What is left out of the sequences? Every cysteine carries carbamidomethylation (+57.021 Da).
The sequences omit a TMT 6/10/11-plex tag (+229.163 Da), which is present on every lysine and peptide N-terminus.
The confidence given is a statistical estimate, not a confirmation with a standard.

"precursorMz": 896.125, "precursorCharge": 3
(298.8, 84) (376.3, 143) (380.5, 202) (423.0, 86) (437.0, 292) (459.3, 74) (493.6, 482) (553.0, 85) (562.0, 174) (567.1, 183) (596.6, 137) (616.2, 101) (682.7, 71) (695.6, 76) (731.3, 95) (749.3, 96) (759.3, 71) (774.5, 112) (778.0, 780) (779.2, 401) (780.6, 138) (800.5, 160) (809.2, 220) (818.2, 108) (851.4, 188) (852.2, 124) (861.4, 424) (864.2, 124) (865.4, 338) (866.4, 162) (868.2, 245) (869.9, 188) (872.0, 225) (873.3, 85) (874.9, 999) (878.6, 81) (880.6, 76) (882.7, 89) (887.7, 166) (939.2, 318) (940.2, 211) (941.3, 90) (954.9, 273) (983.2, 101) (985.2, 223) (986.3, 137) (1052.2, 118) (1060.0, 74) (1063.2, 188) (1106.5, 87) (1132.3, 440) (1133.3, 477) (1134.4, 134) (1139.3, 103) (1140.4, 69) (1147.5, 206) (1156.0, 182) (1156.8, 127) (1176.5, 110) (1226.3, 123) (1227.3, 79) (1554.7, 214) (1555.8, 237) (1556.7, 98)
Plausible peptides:
- TGAHYILFPCASSLCGCSVK, probability 0.99
PTMs: only the fixed ones
Chemical formula: C112[13C]8H190N28[15N]2O33S3
Share of listed intensity explained: 49%
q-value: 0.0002
Source protein: Protein FAM234A (FAM234A, Q9H0X4)
Species: Homo sapiens
Neutral mass: 2685.353 Da
Residues the ladder does not order: T1-A3, P9-C10, C15-G16
Peak assignments: 562.0 -> y3, 939.2 -> y6, 1052.2 -> y7, 1139.3 -> y8, 1226.3 -> y9, 778.0 -> y12++, 851.4 -> y13++, 459.3 -> b3, 298.8 -> b4++, 759.3 -> b5, 872.0 -> b6, 985.2 -> b7, 493.6 -> b7++, 1132.3 -> b8, 695.6 -> b10++, 774.5 -> b12++, 818.2 -> b13++, 874.9 -> b14++, 983.2 -> b16++, 1063.2 -> b17++, 1106.5 -> b18++, 1156.0 -> b19++, 865.4 -> b14-H2O++, 940.2 -> y6 iso1, 986.3 -> b7 iso1, 1140.4 -> y8 iso1, 1227.3 -> y9 iso1

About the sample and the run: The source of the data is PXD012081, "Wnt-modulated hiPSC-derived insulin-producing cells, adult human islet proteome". The sample material stems from Homo sapiens. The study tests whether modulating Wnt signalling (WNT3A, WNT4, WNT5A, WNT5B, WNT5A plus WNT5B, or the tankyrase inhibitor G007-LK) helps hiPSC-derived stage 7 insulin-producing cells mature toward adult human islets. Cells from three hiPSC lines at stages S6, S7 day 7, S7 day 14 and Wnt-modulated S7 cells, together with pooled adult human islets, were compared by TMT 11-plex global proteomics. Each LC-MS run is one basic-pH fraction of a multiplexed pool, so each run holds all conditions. Sample conditions: run type: fraction series; material: hiPSC-derived pancreatic endocrine cells and adult pancreatic islets (mixed in TMT pool); extract: basic pH reversed-phase peptide fraction. Digestion of the proteins employed trypsin. Acquisition: CID on Orbitrap Fusion. Fragment m/z values are accurate only to about 0.5.